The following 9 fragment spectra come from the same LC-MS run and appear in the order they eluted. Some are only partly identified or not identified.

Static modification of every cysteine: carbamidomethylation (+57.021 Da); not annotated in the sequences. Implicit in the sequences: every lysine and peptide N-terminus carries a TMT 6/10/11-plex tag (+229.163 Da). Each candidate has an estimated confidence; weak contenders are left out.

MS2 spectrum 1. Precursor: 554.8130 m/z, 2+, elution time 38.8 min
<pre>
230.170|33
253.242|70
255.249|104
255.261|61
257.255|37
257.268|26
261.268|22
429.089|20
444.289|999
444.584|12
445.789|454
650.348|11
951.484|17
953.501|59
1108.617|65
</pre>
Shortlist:
1. GATGCGK (0.60)
2. anything else (0.40)
Peak assignments: 230.170: cleaved tag; 650.348: y4; 1108.617: precursor

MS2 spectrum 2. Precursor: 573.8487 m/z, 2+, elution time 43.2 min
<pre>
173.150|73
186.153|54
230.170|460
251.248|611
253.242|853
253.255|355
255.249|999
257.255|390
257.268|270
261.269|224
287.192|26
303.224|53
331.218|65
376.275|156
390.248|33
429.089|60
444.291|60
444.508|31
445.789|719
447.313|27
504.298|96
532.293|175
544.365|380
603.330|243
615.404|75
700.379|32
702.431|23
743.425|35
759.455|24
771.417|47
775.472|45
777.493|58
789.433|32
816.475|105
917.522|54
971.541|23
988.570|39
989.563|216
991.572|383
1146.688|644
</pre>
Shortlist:
1. TGGSAPAK (0.99)
Modifications: only the fixed ones
Elemental formula: C44[13C]8H89N11[15N]2O15
Peak assignments: 230.170: cleaved tag; 303.224: a1; 331.218: b1; 376.275: y1; 447.313: y2; 504.298: a4; 532.293: b4; 544.365: y3; 603.330: b5; 615.404: y4; 700.379: b6; 702.431: y5; 743.425: a7; 759.455: y6; 771.417: b7; 816.475: y7; 1146.688: precursor

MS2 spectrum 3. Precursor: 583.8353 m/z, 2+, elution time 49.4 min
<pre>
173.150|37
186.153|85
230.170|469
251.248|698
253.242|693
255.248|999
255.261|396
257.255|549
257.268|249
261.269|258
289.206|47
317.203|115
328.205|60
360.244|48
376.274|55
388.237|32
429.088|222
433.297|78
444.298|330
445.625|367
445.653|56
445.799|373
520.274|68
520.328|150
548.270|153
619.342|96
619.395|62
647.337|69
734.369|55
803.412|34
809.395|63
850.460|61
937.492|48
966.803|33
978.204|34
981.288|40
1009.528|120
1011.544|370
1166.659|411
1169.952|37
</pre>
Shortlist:
1. SACVSGK (0.90)
Modifications: only the fixed ones
Elemental formula: C43[13C]8H89N11[15N]2O15S
Peak assignments: 230.170: cleaved tag; 289.206: a1; 317.203: b1; 360.244: a2; 376.274: y1; 388.237: b2; 433.297: y2; 520.274: a3; 520.328: y3; 548.270: b3; 619.342: a4; 619.395: y4; 647.337: b4; 734.369: b5; 850.460: y6; 1166.659: precursor

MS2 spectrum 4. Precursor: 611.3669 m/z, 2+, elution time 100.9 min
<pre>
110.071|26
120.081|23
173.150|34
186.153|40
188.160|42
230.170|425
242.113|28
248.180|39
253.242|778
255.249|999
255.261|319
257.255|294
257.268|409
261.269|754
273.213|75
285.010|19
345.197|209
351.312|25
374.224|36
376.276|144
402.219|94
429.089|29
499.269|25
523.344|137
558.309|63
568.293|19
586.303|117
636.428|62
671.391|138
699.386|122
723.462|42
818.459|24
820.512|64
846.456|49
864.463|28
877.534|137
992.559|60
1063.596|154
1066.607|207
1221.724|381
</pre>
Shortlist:
1. DGTPVFK (0.60)
2. DGPTVFK (0.25)
3. anything else (0.15)
Peak assignments (best match): 120.081: immonium F; 230.170: cleaved tag; 345.197: b1; 374.224: a2; 376.276: y1; 402.219: b2; 523.344: y2; 671.391: a5; 699.386: b5; 818.459: a6; 820.512: y5; 846.456: b6; 877.534: y6; 1221.724: precursor

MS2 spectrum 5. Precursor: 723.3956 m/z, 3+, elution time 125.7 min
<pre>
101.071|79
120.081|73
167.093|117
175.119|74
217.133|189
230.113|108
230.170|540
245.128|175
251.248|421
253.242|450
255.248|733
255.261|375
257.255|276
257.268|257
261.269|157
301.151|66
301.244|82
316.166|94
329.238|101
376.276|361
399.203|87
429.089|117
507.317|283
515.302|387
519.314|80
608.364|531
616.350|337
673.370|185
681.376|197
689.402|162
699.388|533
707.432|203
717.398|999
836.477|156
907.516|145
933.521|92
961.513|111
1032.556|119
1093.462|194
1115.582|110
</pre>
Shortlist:
1. VADTTPFATQAEVTMK (0.99)
Modifications: only the fixed ones
Elemental formula: C90[13C]8H160N20[15N]2O30S
Peak assignments: 101.071: immonium Q; 120.081: immonium F; 217.133: int. PF-CO; 230.113: int. TQ; 230.170: cleaved tag; 245.128: int. PF; 301.151: int. ATQ; 301.244: a1; 316.166: int. PFA; 329.238: b1; 376.276: y1; 507.317: y2; 515.302: b3; 608.364: y3; 616.350: b4; 689.402: a5; 699.388: b5-H2O; 707.432: y4; 717.398: b5; 836.477: y5; 907.516: y6; 933.521: a7; 961.513: b7; 1032.556: b8

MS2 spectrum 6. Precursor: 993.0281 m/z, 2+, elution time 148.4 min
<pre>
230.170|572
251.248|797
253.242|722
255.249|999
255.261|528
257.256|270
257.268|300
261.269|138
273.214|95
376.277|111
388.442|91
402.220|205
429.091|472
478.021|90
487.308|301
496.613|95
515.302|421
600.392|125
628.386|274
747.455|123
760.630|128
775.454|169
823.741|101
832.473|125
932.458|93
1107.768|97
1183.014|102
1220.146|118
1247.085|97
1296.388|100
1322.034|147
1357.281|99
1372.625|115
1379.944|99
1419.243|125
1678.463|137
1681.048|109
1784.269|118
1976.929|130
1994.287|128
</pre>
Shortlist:
1. DGLLFGPYEQMEK (0.99)
Modifications: only the fixed ones
Elemental formula: C85[13C]8H143N17[15N]2O26S
Peak assignments: 230.170: cleaved tag; 376.277: y1; 402.220: b2; 487.308: a3; 515.302: b3; 600.392: a4; 628.386: b4; 747.455: a5; 775.454: b5; 832.473: b6

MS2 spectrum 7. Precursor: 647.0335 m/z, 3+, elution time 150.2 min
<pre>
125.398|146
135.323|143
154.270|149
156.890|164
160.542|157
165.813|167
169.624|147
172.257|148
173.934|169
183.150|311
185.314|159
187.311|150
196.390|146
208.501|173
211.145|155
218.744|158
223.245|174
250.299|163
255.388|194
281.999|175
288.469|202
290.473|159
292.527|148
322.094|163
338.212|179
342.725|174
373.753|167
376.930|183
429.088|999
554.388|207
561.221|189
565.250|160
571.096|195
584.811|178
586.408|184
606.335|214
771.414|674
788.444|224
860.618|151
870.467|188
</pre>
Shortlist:
1. TPVEDVPLAIAPFQGR (0.60)
2. anything else (0.40)
Peak assignments: 771.414: b5; 788.444: y7; 870.467: b6

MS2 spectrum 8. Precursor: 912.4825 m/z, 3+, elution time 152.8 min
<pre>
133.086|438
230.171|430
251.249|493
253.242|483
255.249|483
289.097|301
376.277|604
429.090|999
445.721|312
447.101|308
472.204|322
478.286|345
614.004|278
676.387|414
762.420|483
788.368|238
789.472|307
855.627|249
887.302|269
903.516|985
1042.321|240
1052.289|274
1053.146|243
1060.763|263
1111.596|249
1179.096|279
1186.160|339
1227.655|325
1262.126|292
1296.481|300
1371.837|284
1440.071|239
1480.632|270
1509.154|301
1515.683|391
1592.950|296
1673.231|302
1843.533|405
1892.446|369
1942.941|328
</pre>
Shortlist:
1. TFPTINPSTGEVICQVAEADK (0.90)
Modifications: only the fixed ones
Elemental formula: C114[13C]8H197N27[15N]2O39S
Peak assignments: 230.171: cleaved tag; 376.277: y1; 472.204: int. PSTGE; 478.286: b2; 676.387: b4; 762.420: y5; 789.472: b5; 903.516: b6; 1227.655: b10-H2O

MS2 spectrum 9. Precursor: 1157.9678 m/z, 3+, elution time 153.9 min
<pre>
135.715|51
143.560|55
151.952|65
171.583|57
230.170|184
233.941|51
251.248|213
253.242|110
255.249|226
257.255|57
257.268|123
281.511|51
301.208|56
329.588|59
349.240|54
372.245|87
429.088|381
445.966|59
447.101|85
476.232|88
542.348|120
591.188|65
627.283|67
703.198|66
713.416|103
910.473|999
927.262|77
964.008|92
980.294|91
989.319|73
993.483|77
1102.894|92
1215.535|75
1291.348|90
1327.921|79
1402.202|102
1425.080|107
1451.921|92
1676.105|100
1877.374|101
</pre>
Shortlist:
1. AAVAWEPNKPLVIEEIEVDPPQANEVR (0.60)
2. anything else (0.40)
Peak assignments: 230.170: cleaved tag; 301.208: b1; 372.245: b2; 542.348: b4; 713.416: b9++; 910.473: y8

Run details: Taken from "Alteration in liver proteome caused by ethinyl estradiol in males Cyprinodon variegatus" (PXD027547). Sampled organism(s): Cyprinodon variegatus. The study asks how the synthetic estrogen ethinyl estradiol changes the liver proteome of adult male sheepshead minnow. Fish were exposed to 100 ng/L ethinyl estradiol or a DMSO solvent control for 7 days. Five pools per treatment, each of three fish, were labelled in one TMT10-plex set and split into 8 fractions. Recorded for this sample: run type: fraction series; material: liver; sex: male; TMT mix: 5 ethinyl estradiol 100 ng/L pools and 5 solvent control (DMSO) pools; time: 7 days exposure. Protein digestion was performed with trypsin. Source instrument: LTQ Orbitrap Elite.